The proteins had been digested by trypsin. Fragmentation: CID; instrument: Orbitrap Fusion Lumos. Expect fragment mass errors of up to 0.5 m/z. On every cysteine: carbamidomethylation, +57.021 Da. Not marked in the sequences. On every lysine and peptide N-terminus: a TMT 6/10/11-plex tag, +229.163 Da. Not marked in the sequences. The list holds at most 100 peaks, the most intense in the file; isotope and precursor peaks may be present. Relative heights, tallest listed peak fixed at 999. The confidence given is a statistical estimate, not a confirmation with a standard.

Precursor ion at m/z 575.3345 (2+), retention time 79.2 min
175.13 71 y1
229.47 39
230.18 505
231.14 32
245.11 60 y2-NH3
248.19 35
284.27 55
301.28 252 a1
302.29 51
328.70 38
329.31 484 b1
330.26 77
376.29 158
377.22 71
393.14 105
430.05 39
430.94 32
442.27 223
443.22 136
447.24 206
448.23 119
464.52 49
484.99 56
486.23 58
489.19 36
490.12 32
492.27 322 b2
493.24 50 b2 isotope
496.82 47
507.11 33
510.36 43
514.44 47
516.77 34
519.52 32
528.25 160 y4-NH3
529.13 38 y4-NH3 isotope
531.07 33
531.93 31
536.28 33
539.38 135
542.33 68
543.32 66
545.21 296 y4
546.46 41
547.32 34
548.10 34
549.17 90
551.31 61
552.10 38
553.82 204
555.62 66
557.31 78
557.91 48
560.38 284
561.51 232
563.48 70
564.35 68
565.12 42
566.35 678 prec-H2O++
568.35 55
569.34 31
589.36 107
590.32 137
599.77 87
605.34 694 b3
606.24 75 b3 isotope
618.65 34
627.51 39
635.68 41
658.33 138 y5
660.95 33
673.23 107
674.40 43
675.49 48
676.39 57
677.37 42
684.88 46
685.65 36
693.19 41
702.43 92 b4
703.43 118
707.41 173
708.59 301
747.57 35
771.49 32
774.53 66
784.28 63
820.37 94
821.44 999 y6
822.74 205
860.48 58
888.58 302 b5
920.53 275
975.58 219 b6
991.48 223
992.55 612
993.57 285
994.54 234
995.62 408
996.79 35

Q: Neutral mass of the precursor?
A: Computed: 1148.654 Da. Method: (m/z − 1.00728) × 2.

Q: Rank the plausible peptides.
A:
  VYLPWSR	0.99